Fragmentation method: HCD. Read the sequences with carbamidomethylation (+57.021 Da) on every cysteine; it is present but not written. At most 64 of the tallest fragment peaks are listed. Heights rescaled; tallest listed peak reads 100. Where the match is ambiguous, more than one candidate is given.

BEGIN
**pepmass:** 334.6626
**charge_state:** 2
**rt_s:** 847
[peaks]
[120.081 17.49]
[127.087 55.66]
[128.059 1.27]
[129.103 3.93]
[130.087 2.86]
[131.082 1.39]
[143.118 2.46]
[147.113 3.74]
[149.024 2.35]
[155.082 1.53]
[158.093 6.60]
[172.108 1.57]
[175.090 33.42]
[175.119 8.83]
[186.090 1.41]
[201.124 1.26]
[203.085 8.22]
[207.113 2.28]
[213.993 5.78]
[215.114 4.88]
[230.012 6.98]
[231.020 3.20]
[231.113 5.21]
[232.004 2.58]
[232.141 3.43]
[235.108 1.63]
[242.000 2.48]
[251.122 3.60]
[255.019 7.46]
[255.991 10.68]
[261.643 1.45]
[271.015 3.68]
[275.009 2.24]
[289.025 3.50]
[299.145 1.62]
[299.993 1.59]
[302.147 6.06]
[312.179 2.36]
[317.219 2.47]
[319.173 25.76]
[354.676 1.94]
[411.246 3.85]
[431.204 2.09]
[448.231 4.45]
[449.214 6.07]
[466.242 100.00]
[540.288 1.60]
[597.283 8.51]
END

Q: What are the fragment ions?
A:
y1	175.119
y2	232.141
y3	319.173
y4	466.242
y5	597.283
y5++	299.145
b2	203.085
y1-NH3	158.093
y2-NH3	215.114
y3-NH3	302.147
y4-H2O	448.231
y4-NH3	449.214
a2	175.090
int(FS-CO)	207.113
int(FS)	235.108
imm. F	120.081

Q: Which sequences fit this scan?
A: AMFSGR
ID confidence: 0.99

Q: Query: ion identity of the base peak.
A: The ion at m/z 466.242 is y4, corresponding to the last 4 residues (FSGR), charge 1+.

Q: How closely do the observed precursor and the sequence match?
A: The computed m/z is 334.6629; the error is therefore -0.8 ppm.